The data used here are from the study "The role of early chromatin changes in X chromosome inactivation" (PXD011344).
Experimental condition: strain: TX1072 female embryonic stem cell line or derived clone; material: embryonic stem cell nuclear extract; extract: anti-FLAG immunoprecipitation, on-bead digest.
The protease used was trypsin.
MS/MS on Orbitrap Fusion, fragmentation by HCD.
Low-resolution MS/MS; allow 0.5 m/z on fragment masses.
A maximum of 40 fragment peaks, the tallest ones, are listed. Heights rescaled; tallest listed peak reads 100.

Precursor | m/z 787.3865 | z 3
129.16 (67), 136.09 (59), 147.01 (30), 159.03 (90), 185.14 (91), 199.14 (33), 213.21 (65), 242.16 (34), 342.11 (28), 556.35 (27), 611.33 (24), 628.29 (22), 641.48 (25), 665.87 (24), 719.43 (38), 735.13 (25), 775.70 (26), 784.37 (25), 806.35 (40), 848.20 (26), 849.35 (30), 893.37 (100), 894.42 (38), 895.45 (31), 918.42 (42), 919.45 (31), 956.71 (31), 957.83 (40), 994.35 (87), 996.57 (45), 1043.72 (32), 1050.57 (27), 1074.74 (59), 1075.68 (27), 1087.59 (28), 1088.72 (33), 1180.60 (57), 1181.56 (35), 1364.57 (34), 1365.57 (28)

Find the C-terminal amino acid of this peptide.
That is arginine (R).

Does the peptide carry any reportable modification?
No reportable modification.

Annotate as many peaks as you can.
y4 = 556.35 | y5 = 719.43 | y6 = 806.35 | y7 = 893.37 | y8 = 994.35 | y11 = 1364.57 | y18^2 = 1074.74 | b2 = 213.21 | b3 = 342.11 | b6 = 641.48 | b9 = 996.57 | a2 = 185.14 | y9 or b11 = 1180.60 | imm(Y) = 136.09 | imm(W) = 159.03 | y7 isotope = 894.42 | y11 isotope = 1365.57

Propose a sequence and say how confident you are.
1. VLEEGLLKNPSWTSSYMCFR, probability 99%

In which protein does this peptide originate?
Myb-binding protein 1A (Mybbp1a, Q7TPV4), residues 286 to 305.